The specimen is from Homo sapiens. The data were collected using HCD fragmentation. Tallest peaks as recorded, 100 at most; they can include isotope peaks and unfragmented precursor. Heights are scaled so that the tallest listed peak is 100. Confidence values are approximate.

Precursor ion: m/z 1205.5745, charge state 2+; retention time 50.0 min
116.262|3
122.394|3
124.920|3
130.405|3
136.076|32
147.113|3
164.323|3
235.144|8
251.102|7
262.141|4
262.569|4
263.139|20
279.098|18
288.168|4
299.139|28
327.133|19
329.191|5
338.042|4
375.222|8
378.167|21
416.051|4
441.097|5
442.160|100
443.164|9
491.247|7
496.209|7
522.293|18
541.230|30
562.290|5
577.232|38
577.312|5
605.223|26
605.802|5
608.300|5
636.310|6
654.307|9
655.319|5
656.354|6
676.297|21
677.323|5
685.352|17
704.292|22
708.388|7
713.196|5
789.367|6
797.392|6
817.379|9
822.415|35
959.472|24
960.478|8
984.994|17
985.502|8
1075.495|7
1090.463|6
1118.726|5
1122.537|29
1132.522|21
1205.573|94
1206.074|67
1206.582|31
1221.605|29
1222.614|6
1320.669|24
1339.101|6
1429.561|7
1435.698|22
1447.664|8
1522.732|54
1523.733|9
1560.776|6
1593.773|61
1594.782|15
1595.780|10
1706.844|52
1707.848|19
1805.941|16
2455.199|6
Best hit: YYDYVLASDVVYHHYFLDK (confidence 99%)
Modified residues: none; Formula: C117H156N24O32; Precursor mass error: +1.1 ppm; Explained intensity: 87%; Bond coverage: 17 of 18; Organism: Homo sapiens; Precursor neutral mass: 2409.134 Da; Order taken from the database: none
Marked peaks: imm Y at 136.076, y_1 at 147.113, YV-CO internal at 235.144, YD-CO internal at 251.102, y_2 at 262.141, YV internal at 263.139, YD internal at 279.098, a_2 at 299.139, b_2 at 327.133, y_3 at 375.222, DYV internal at 378.167, b_3 at 442.160, b_3 isotope at 443.164, DYVL internal at 491.247, y_4 at 522.293, YDYV internal at 541.230, a_4 at 577.232, b_4 at 605.223, a_5 at 676.297, y_5 at 685.352, b_5 at 704.292, y_13 2+ at 797.392, b_6 at 817.379, y_6 at 822.415, y_7 at 959.472, y_7 isotope at 960.478, y_16 2+ at 984.994, y_16 2+ isotope at 985.502, b_9 at 1090.463, y_8 at 1122.537, b_18 2+ at 1132.522, parent 2+ at 1205.573, parent 2+ isotope at 1206.074, parent 2+ 2nd isotope at 1206.582, y_9 at 1221.605, y_9 isotope at 1222.614, y_10 at 1320.669, y_11 at 1435.698, y_12 at 1522.732, y_12 isotope at 1523.733, y_13 at 1593.773, y_13 isotope at 1594.782, y_13 2nd isotope at 1595.780, y_14 at 1706.844, y_14 isotope at 1707.848, y_15 at 1805.941